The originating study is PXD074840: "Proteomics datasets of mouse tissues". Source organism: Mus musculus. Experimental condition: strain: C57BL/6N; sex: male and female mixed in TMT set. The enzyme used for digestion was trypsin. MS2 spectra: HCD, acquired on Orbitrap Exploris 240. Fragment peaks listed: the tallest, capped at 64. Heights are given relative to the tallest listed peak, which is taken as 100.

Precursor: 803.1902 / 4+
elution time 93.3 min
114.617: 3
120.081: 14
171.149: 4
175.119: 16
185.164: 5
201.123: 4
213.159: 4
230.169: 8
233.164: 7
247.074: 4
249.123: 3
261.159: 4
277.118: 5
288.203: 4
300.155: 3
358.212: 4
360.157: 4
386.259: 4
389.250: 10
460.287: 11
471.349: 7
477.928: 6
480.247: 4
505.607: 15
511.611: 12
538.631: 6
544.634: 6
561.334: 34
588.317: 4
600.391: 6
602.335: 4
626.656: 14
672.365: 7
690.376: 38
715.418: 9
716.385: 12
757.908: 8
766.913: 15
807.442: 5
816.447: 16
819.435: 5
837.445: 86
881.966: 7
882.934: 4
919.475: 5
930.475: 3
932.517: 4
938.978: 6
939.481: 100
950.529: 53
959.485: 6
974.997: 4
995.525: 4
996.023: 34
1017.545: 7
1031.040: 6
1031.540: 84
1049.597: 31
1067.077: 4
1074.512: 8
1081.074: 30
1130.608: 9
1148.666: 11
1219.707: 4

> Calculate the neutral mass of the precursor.
3208.732 Da. Working: subtract the proton mass 1.00728 from the m/z, then multiply by 4.

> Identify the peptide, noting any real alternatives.
IK[+229.1629]EDEDDK[+229.1629]TVMDLAVVLFETATLR (confidence 99%)

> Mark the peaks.
F immonium (120.081), y1 (175.119), int VL-CO (185.164), int TV (201.123), int VL (213.159), intact tag (230.169), int LF-CO (233.164), int MD (247.074), int FE-CO (249.123), int LF (261.159), int FE (277.118), y2 (288.203), int DLA (300.155), b4++ (358.212), int MDL (360.157), y3 (389.250), y4 (460.287), b2 (471.349), b8+++ (477.928), b6++ (480.247), b9+++ (511.611), b10+++ (544.634), y5 (561.334), b11+++ (588.317), b3 (600.391), int K[+229.1629]ED (602.335), b12+++ (626.656), y6-H2O (672.365), y6 (690.376), b4 (715.418), b8++ (716.385), b9-H2O++ (757.908), b9++ (766.913), b10-H2O++ (807.442), b10++ (816.447), y7-H2O (819.435), y7 (837.445), b11++ (881.966), b12-H2O++ (930.475), y8-H2O (932.517), b12++ (939.481), y8 (950.529), b6 (959.485), b13++ (996.023), b14++ (1031.540), y9 (1049.597), b7 (1074.512), b15++ (1081.074), b16++ (1130.608), y10 (1148.666), y11 (1219.707)

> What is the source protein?
Endoplasmin (Hsp90b1, P08113), residues 701 to 724.

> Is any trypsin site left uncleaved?
2, namely after K2 and K8.